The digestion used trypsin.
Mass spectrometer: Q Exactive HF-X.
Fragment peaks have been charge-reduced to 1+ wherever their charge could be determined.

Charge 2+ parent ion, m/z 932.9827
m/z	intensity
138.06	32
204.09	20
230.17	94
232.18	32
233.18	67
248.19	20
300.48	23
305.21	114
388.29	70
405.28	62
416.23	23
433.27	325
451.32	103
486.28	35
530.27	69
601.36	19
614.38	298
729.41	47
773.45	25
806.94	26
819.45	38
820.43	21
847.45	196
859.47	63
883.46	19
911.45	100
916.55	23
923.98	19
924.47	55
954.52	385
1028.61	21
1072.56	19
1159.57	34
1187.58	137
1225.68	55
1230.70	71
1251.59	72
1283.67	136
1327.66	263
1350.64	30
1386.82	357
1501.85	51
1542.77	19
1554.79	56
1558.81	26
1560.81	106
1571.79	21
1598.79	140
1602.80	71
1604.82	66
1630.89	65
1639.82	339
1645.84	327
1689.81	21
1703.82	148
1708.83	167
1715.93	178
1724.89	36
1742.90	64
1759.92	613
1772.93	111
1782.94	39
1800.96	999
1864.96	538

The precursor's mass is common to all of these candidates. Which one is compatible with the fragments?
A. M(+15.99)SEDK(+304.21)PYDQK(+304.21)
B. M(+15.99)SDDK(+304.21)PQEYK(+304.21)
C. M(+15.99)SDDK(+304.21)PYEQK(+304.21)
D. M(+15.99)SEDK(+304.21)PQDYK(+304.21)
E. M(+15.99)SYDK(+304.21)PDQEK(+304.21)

Selected: D, M(+15.99)SEDK(+304.21)PQDYK(+304.21). Matches among the b and y ions: 7 for A, 5 for B, 3 for C, 10 for D and 3 for E.

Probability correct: 99%
Peak labels:
mz,ion
305.21,intact tag
451.32,y1
614.38,y2
729.41,y3
773.45,internal DK(+304.21)PQ
806.94,y8-18^2+
847.45,b5-64
859.47,y9^2+
911.45,b5
923.98,parent-18^2+
924.47,parent-17^2+
954.52,y5
1072.56,b7-64
1187.58,b8-64
1251.59,b8
1350.64,b9-64
1386.82,y6
1501.85,y7
1630.89,y8
1864.96,parent